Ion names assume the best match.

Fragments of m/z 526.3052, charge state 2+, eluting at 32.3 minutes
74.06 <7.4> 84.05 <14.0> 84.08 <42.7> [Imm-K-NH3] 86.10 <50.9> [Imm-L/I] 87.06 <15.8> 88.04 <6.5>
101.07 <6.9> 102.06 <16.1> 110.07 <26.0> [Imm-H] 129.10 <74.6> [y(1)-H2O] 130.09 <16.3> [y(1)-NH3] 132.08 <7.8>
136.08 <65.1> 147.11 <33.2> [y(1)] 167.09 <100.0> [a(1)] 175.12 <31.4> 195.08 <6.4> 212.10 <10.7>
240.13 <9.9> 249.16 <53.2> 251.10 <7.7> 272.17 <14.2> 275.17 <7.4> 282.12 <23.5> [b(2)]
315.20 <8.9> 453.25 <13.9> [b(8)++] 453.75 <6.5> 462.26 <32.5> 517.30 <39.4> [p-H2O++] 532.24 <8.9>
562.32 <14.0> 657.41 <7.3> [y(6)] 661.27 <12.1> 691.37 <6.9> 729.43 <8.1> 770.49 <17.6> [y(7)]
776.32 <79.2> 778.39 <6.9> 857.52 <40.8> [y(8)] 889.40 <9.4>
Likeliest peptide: H(cam)SLSGRPLK (0.75); (cam)-HSLSGRPLK (0.15)
Organism: Homo sapiens
Neutral mass: 1050.596 Da

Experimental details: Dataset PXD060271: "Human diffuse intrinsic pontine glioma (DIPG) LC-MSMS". Sampled organism(s): Homo sapiens. Digestion of the proteins employed trypsin. Setup: Q Exactive HF, HCD.